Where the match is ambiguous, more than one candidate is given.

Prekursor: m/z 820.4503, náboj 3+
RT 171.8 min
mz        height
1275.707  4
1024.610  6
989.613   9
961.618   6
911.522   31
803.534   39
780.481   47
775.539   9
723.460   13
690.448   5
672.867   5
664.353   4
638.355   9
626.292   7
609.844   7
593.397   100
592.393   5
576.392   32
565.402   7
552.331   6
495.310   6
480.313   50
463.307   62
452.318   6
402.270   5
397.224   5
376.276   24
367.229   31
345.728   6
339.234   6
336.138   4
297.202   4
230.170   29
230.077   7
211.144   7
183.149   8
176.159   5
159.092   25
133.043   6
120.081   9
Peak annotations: 120.081: immonium F, 133.043: immonium C(cam), 159.092: immonium W, 183.149: LP-CO internal, 211.144: LP internal, 230.077: ND internal, 230.170: tag ion, 297.202: b3^2, 336.138: MGF internal, 339.234: a1, 345.728: b4^2, 367.229: b1, 376.276: y1, 397.224: PLW internal, 402.270: b5^2, 452.318: a2, 463.307: y2, 480.313: b2, 495.310: b6^2, 552.331: b7^2, 565.402: a3, 576.392: y3, 593.397: b3, 609.844: b8^2, 626.292: PLWND internal, 638.355: b9^2, 690.448: b4, 723.460: y4, 775.539: a5, 780.481: y5, 803.534: b5, 911.522: y6, 961.618: a6, 989.613: b6, 1024.610: y7, 1275.707: b9
Interpretation: (+229.16)-HLLPLWNDGC(+57.02)IMGFISK(+229.16) [0.99]
PTMs: a TMT 6/10/11-plex tag on the N-terminus, carbamidomethylation on C10 and a TMT 6/10/11-plex tag on K17
Elemental formula: C108[13C]8H181N25[15N]2O27S2
Mass error: +0.8 ppm
Share of listed intensity explained: 97%
Bond coverage: 16 of 16
Measured neutral mass: 2458.329 Da
Order taken from the database: none

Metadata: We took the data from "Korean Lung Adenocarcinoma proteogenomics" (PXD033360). The sample derives from Homo sapiens. Protein cleavage by trypsin. Data were collected with HCD fragmentation on Q Exactive.